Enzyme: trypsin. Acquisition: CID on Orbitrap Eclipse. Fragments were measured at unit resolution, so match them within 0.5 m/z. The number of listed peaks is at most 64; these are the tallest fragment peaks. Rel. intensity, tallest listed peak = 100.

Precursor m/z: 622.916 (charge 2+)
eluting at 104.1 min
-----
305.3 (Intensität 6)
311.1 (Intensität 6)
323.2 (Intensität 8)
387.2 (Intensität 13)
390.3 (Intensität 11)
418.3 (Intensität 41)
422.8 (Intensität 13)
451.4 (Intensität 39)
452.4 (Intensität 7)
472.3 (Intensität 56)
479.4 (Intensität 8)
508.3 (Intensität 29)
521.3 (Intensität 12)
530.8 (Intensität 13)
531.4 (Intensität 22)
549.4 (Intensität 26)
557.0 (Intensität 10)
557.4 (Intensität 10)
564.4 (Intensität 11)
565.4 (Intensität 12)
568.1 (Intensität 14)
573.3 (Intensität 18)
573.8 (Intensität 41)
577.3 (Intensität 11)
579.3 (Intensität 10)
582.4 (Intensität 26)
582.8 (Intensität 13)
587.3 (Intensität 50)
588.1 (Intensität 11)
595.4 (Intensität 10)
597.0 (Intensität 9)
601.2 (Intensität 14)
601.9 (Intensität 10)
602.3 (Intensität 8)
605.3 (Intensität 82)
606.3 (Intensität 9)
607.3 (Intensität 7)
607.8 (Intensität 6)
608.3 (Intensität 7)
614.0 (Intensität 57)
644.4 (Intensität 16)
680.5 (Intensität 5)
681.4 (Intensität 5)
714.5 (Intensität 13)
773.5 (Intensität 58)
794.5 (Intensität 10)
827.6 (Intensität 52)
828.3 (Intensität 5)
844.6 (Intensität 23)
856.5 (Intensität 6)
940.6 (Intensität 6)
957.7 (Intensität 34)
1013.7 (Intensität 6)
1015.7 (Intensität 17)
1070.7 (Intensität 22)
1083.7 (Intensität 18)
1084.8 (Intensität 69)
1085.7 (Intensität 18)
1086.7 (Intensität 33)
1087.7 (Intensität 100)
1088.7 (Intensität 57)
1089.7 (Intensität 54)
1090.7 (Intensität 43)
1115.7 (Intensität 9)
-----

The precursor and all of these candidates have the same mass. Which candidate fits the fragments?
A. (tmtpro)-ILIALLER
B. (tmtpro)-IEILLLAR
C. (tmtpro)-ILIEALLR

Choose C, (tmtpro)-ILIEALLR. Count the b and y ions that match: 8 for A, 5 for B and 11 for C.

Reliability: 99%
Peak identities: {"390.3": "a1", "418.3": "b1", "472.3": "y4", "531.4": "b2", "614.0": "precursor-H2O++", "644.4": "b3", "714.5": "y6", "773.5": "b4", "827.6": "y7", "844.6": "b5", "940.6": "b6-NH3", "957.7": "b6", "1070.7": "b7"}